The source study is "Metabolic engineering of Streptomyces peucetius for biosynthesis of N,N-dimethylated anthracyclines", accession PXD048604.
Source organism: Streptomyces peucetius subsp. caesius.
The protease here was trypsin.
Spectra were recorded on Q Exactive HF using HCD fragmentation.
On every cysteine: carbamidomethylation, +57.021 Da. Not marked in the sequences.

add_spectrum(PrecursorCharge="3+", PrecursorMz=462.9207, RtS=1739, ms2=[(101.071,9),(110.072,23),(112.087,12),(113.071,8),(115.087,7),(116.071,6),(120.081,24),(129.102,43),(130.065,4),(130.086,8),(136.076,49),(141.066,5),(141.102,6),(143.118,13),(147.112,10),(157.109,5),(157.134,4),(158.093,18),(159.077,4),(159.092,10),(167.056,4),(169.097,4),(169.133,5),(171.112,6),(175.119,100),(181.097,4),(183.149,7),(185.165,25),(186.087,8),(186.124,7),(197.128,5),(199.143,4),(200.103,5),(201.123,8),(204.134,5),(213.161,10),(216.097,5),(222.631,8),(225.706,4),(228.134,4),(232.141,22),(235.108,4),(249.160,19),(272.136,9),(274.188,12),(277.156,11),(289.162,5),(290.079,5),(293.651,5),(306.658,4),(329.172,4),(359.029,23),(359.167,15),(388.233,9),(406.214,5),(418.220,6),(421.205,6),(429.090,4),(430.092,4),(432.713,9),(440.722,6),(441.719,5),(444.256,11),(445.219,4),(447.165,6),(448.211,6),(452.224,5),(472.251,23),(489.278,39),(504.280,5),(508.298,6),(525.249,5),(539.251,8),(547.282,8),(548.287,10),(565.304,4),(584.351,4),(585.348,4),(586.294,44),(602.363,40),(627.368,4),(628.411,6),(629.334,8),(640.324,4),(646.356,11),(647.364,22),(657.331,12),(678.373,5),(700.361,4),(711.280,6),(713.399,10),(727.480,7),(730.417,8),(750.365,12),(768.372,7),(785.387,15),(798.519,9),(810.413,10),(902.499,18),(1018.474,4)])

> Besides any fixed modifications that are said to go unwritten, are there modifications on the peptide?
No, none.

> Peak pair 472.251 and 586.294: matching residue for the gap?
They sit 114.043 apart, and that matches asparagine (N) (residue mass 114.043).

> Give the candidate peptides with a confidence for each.
RDSINAQLTNVR
Conf.: confident, 99%
Next best: none

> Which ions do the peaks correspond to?
* 101.071 = imm. Q
* 112.087 = imm. R-NH3
* 157.109 = y1-H2O
* 158.093 = y1-NH3
* 175.119 = y1
* 272.136 = b2
* 274.188 = y2
* 293.651 = b5 2+
* 329.172 = b6 2+
* 359.167 = b3
* 388.233 = y3
* 444.256 = a4
* 472.251 = b4
* 489.278 = y4
* 548.287 = b10-H2O 2+
* 584.351 = y5-H2O
* 586.294 = b5
* 602.363 = y5
* 629.334 = a6
* 657.331 = b6
* 713.399 = y6-NH3
* 730.417 = y6
* 768.372 = b7-NH3
* 785.387 = b7

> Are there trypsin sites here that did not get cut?
1 altogether: after R1.

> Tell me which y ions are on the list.
y1, y2, y3, y4, y5 and y6.

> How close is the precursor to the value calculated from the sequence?
Using the theoretical m/z of 462.9198, one obtains an error of +2.0 ppm.